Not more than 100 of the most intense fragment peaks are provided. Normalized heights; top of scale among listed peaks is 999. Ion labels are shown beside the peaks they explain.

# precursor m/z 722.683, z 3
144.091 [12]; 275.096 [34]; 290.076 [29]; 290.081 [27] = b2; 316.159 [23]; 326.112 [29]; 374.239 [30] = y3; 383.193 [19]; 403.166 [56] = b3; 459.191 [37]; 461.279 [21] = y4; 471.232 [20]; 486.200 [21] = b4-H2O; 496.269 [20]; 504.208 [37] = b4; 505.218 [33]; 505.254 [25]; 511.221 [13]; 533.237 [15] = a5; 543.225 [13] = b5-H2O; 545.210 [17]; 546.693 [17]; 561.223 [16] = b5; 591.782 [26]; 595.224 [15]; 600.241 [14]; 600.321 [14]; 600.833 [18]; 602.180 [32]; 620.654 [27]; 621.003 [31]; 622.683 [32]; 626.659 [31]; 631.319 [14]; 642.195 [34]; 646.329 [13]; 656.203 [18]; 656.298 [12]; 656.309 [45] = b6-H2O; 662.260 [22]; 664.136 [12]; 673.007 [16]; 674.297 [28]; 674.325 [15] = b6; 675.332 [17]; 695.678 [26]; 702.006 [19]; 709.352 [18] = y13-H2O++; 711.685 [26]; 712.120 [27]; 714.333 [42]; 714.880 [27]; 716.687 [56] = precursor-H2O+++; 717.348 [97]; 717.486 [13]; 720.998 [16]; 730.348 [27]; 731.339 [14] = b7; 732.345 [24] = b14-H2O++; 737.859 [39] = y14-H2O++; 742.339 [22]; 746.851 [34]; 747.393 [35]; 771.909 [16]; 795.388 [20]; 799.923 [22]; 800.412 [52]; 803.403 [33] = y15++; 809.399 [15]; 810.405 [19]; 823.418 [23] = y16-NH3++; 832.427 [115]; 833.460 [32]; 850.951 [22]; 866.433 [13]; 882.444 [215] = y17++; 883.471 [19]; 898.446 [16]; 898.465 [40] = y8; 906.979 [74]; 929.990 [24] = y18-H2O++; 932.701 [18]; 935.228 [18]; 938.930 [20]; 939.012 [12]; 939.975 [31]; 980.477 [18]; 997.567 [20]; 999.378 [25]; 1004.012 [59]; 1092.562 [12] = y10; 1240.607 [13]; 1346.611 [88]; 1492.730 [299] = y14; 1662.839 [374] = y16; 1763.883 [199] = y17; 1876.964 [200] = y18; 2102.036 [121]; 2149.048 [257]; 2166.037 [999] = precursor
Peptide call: C[+57.0215]ELTGIGPM[+15.9949]VGHNVSHSNIK
Estimated confidence: 98%
Also possible: none
Calculated mass: 2165.0358 Da | Backbone bonds with an ion: 10 of 19 | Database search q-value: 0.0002 | Observed mass: 2165.027 Da

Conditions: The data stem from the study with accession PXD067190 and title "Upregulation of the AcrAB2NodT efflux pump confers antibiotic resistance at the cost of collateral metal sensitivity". organism=Caulobacter vibrioides. Recorded for this sample: material: whole cells (total protein fraction). Digestion: trypsin. Source instrument: timsTOF Pro.